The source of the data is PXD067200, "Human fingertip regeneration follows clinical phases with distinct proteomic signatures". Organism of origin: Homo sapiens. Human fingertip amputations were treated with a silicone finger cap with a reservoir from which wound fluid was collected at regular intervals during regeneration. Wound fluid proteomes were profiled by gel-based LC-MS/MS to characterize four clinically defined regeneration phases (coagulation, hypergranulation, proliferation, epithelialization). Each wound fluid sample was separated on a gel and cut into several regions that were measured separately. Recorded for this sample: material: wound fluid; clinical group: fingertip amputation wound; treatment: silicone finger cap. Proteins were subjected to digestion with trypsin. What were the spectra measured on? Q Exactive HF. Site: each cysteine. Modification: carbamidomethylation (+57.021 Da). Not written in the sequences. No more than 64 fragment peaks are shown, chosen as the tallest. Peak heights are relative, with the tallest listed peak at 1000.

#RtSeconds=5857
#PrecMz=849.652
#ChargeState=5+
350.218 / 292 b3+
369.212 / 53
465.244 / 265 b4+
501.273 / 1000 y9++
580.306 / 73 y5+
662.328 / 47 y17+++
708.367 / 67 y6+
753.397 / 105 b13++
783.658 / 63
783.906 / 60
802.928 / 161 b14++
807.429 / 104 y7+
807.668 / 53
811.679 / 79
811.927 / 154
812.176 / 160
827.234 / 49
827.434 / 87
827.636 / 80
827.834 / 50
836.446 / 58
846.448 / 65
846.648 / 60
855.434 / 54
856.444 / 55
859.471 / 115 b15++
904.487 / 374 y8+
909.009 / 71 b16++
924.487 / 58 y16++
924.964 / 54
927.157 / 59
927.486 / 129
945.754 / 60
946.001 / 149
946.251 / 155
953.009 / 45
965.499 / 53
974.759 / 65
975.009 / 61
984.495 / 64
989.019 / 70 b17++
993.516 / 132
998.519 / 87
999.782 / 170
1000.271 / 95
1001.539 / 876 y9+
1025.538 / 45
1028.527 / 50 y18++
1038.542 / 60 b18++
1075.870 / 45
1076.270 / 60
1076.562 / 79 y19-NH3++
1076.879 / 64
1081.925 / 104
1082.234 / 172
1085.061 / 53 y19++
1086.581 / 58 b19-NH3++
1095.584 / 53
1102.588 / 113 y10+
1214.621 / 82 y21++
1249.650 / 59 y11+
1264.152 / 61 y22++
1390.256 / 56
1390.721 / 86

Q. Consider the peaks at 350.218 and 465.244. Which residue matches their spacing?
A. Gap 115.026: aspartate (D), residue mass 115.027.

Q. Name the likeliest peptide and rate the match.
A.
* LHVDPENFRLLGNVLVCVLAHHFGKEFTPPVQAAYQK (99%)

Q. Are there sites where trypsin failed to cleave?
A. Missed after R9 and K25; count 2.

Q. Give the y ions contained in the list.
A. y5, y6, y7, y8, y9, y10, y11, y16, y17, y18, y19, y21 and y22.

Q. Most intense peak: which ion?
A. m/z 501.273: y9++, the last 9 residues (PPVQAAYQK), charge 2+.

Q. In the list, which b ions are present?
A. b3, b4, b13, b14, b15, b16, b17 and b18.